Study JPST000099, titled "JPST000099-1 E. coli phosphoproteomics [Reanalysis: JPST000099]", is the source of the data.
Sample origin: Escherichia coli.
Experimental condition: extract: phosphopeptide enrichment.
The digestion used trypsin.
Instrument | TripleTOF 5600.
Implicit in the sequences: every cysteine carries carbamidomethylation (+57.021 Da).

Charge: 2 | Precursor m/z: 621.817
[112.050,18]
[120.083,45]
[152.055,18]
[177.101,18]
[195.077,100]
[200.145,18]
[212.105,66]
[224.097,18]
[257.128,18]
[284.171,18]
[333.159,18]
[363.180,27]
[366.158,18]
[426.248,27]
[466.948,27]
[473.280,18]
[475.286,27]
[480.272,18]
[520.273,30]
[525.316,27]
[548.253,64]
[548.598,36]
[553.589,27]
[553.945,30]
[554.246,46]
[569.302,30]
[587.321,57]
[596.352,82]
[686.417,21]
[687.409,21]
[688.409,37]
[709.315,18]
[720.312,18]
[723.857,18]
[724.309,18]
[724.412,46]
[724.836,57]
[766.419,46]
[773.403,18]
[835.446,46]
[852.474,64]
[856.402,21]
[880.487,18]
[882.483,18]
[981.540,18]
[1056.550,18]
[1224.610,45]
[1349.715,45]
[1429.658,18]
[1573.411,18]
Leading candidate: GEGFQQAVAAHK (very high, 99%)
Matched intensity: 26%; Species: Escherichia coli; Neutral mass: 1241.619 Da; Residues whose order the peaks leave open: G1-E2, G3-F4, H11-K12
Fragment matches:
[112.050,18] = unassigned
[120.083,45] = F immonium
[152.055,18] = unassigned
[177.101,18] = unassigned
[195.077,100] = unassigned
[200.145,18] = unassigned
[212.105,66] = unassigned
[224.097,18] = unassigned
[257.128,18] = unassigned
[284.171,18] = y2
[333.159,18] = internal-GFQ
[363.180,27] = unassigned
[366.158,18] = unassigned
[426.248,27] = y4
[466.948,27] = unassigned
[473.280,18] = unassigned
[475.286,27] = unassigned
[480.272,18] = unassigned
[520.273,30] = y10-NH3 2+
[525.316,27] = y5
[548.253,64] = unassigned
[548.598,36] = unassigned
[553.589,27] = unassigned
[553.945,30] = unassigned
[554.246,46] = unassigned
[569.302,30] = unassigned
[587.321,57] = unassigned
[596.352,82] = y6
[686.417,21] = unassigned
[687.409,21] = unassigned
[688.409,37] = unassigned
[709.315,18] = unassigned
[720.312,18] = unassigned
[723.857,18] = unassigned
[724.309,18] = unassigned
[724.412,46] = y7
[724.836,57] = unassigned
[766.419,46] = unassigned
[773.403,18] = unassigned
[835.446,46] = y8-NH3
[852.474,64] = y8
[856.402,21] = unassigned
[880.487,18] = unassigned
[882.483,18] = unassigned
[981.540,18] = unassigned
[1056.550,18] = y10
[1224.610,45] = unassigned
[1349.715,45] = unassigned
[1429.658,18] = unassigned
[1573.411,18] = unassigned